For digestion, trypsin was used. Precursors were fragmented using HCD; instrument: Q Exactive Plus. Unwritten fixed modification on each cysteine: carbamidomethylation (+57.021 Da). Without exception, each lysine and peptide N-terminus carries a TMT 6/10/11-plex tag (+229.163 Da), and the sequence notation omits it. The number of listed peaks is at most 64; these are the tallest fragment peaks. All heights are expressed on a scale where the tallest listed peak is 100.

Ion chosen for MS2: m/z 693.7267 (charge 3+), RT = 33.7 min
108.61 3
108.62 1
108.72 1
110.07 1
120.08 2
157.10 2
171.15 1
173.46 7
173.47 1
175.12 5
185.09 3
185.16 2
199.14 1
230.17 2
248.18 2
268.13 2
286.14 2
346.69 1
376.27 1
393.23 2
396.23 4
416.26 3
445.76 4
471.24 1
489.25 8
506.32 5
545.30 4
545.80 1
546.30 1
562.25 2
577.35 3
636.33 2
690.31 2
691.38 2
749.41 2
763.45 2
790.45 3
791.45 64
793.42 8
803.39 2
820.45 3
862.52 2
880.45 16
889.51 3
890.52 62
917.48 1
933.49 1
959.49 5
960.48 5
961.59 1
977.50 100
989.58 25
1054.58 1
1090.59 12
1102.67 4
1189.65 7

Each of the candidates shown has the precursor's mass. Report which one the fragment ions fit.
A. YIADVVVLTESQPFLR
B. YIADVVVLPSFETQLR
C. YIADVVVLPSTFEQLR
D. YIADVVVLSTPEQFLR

C = YIADVVVLPSTFEQLR. Matches among the b and y ions: 13 for A, 16 for B, 18 for C and 14 for D.

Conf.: 99%
Interpreted peaks: {"175.12": "y1", "416.26": "y3", "545.30": "y4", "346.69": "y5^2+", "793.42": "y6", "880.45": "y7", "977.50": "y8", "489.25": "y8^2+", "1090.59": "y9", "545.80": "y9^2+", "1189.65": "y10", "393.23": "b1", "506.32": "b2", "577.35": "b3", "791.45": "b5", "890.52": "b6", "989.58": "b7", "1102.67": "b8", "959.49": "y8-18", "960.48": "y8-17", "763.45": "a5", "862.52": "a6", "961.59": "a7", "157.10": "internal PS-28", "171.15": "internal VV-28", "185.09": "internal PS", "199.14": "internal VV", "286.14": "internal ADV", "562.25": "internal PSTFE", "690.31": "internal PSTFEQ", "120.08": "imm F", "230.17": "intact tag", "546.30": "y9^2+ isotope"}